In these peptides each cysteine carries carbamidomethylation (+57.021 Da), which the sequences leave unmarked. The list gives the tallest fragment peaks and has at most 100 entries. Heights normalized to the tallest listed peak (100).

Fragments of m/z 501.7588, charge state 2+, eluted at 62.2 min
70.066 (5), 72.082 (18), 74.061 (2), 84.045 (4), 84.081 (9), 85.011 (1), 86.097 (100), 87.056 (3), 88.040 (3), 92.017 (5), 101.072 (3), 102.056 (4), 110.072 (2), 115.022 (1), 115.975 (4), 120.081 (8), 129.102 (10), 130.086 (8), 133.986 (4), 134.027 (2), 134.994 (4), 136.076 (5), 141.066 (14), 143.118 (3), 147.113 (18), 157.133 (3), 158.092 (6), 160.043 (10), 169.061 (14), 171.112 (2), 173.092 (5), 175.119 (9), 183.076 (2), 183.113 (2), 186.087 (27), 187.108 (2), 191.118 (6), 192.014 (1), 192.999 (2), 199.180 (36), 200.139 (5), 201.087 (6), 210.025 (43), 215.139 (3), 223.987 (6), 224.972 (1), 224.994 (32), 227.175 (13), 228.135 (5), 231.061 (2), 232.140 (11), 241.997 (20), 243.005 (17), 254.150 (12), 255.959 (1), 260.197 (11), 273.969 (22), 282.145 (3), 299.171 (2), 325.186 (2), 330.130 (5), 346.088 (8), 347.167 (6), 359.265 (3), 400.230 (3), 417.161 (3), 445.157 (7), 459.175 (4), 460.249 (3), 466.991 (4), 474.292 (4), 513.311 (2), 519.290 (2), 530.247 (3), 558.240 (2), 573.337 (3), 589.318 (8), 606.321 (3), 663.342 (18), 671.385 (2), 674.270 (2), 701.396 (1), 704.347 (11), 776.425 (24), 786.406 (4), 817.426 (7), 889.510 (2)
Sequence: ANLDDDVIK
ID confidence: 0.99
Modifications: none; Elemental formula: C42H71N11O17; Mass error: +0.1 ppm; Explained intensity: 40%; Bonds covered: 7 of 8; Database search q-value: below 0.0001; Order taken from the database: A1-N2
Peak assignments: V immonium 72.082; K-NH3 immonium 84.081; L/I immonium 86.097; N immonium 87.056; D immonium 88.040; y1-H2O 129.102; y1-NH3 130.086; y1 147.113; a2 158.092; b2-NH3 169.061; b2 186.087; y2 260.197; b3-NH3 282.145; b3 299.171; int DDV 330.130; int DDD 346.088; y3 359.265; int DDDV 445.157; int LDDD 459.175; y4 474.292; y5 589.318; y6 704.347; y7 817.426
Apparently also in the isolation window: IILGSSSVAR (2+), giving y1 175.119; b2 227.175; y5 519.290; y6 606.321; y7 663.342; y8 776.425; y9 889.510

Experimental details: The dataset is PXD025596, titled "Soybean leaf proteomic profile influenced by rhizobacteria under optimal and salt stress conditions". Sample: Glycine max. Sample details: material: leaf; setting: growth chamber, vermiculite; time: 28 days after planting. Digestion was done with trypsin. Acquired on Q Exactive HF.